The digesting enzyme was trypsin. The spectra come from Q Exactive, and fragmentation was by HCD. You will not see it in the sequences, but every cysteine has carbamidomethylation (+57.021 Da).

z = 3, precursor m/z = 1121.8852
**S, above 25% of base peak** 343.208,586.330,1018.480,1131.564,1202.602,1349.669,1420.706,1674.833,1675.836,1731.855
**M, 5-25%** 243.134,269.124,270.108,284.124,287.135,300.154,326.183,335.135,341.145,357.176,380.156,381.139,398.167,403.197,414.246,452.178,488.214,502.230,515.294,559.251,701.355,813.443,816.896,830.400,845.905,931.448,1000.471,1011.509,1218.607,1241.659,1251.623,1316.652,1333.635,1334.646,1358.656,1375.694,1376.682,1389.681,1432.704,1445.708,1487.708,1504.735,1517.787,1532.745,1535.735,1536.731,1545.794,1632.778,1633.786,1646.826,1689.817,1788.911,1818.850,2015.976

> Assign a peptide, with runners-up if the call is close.
AVEGTQFESLRDVLEGPN[Deamidated]AFAISTEDATAPAR
Confidence: almost certain, 98%

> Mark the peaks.
243.134: int. LE | 269.124: int. GTQ-H2O | 270.108: int. GPN[Deamidated] | 284.124: int. EGP | 287.135: int. GTQ | 300.154: b3 | 326.183: y3-NH3 | 341.145: int. GPN[Deamidated]A | 343.208: y3 | 357.176: b4 | 414.246: y4 | 502.230: int. PN[Deamidated]AFA | 515.294: y5 | 586.330: y6 | 701.355: y7 | 816.896: y16^2 | 830.400: y8 | 931.448: y9 | 1000.471: y10-H2O | 1018.480: y10 | 1131.564: y11 | 1202.602: y12 | 1218.607: b11 | 1251.623: y24^2 | 1333.635: b12 | 1334.646: b12 M+1 | 1349.669: y13 | 1420.706: y14 | 1432.704: b13 | 1517.787: a14 | 1532.745: y29^2 | 1535.735: y15 | 1536.731: y15 M+1 | 1545.794: b14 | 1632.778: y16 | 1633.786: y16 M+1 | 1674.833: b15 | 1675.836: b15 M+1 | 1689.817: y17 | 1731.855: b16 | 1818.850: y18

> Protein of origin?
Large ribosomal subunit protein uL10 (rplJ, C7G6S3), residues 62 to 93.

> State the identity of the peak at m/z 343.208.
That's y3 at m/z 343.208, in other words the last 3 residues (PAR), charge 1+.

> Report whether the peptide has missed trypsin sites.
1 in total, after R11.